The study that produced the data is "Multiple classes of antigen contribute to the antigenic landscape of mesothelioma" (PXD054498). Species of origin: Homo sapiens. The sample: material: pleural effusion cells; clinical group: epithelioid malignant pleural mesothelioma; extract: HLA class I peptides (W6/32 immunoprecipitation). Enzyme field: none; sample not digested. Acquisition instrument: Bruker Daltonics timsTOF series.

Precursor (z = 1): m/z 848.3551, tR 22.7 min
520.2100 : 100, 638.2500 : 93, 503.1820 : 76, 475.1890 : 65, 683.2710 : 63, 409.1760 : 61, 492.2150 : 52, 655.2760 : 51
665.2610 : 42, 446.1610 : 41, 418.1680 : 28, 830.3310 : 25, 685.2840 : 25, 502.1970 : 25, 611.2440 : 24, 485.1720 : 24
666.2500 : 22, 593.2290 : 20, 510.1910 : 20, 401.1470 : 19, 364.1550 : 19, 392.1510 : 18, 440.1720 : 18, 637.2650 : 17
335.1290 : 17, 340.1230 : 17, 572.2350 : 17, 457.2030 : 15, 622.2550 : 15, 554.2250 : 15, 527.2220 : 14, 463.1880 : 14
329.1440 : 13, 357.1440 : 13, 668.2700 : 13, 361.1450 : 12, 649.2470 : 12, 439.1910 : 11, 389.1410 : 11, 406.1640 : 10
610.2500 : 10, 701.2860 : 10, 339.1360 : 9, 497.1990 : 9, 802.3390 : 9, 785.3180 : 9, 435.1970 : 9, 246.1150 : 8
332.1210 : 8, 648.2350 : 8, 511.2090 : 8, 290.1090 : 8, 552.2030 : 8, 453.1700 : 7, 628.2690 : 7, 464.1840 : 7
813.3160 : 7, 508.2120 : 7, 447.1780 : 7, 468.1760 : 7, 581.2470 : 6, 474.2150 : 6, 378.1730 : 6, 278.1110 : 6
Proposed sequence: YGGGGQYF (confidence 0.99)
Molecular formula: C40H49N9O12
Calculated monoisotopic mass: 847.3501 Da
Mass error: -2.6 ppm
Explained intensity: 49%
Bonds covered: 7 of 7
Order taken from the database: none
Marked peaks:
mz,ion
329.1440,y2
457.2030,y3
628.2690,y6
685.2840,y7
278.1110,b3
335.1290,b4
392.1510,b5
520.2100,b6
683.2710,b7
439.1910,y3-H2O
497.1990,y4-NH3
554.2250,y5-NH3
611.2440,y6-NH3
668.2700,y7-NH3
502.1970,b6-H2O
503.1820,b6-NH3
665.2610,b7-H2O
666.2500,b7-NH3
364.1550,a5
492.2150,a6
655.2760,a7
830.3310,parent-H2O
406.1640,internal-GGQY